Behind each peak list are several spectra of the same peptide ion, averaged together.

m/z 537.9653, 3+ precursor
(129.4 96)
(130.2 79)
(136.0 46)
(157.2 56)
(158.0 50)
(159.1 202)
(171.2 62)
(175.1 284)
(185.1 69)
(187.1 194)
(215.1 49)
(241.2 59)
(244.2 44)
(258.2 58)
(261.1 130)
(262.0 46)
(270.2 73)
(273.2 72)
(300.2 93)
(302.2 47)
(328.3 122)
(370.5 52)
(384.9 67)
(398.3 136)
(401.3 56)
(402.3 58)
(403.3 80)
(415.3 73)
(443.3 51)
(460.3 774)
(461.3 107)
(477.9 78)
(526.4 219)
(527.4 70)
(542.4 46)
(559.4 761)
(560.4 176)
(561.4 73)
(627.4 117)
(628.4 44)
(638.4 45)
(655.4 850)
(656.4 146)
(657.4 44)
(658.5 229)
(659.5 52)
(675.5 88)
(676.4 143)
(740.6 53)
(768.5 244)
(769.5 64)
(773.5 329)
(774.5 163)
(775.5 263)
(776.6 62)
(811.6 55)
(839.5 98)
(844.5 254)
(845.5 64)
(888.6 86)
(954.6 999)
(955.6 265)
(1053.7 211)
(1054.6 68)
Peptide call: RLQQELADVVGLDR
Assignment confidence: near certain
Other candidates: n/a
Mods: none
Calculated mass: 1610.8740 Da
Intensity explained: 74%
Ion assignments: y1 at 175.1 | y3 at 403.3 | y4 at 460.3 | y5 at 559.4 | y6 at 658.5 | y7 at 773.5 | y8 at 844.5 | b2 at 270.2 | b3 at 398.3 | b4 at 526.4 | b5 at 655.4 | b5++ at 328.3 | b6 at 768.5 | b6++ at 384.9 | b7 at 839.5 | b8 at 954.6 | b8++ at 477.9 | b9 at 1053.7 | y1-H2O at 157.2 | y2-NH3 at 273.2 | y4-NH3 at 443.3 | y5-NH3 at 542.4 | b5-NH3 at 638.4 | a5 at 627.4 | y4 M+1 at 461.3 | y5 M+1 at 560.4 | b5 M+1 at 656.4 | y6 M+1 at 659.5 | b6 M+1 at 769.5 | y7 M+1 at 774.5 | y8 M+1 at 845.5 | b8 M+1 at 955.6 | b9 M+1 at 1054.6

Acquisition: Species of origin: Zea mays. These are HCD spectra. Fragments were measured at unit resolution, so match them within 0.5 m/z.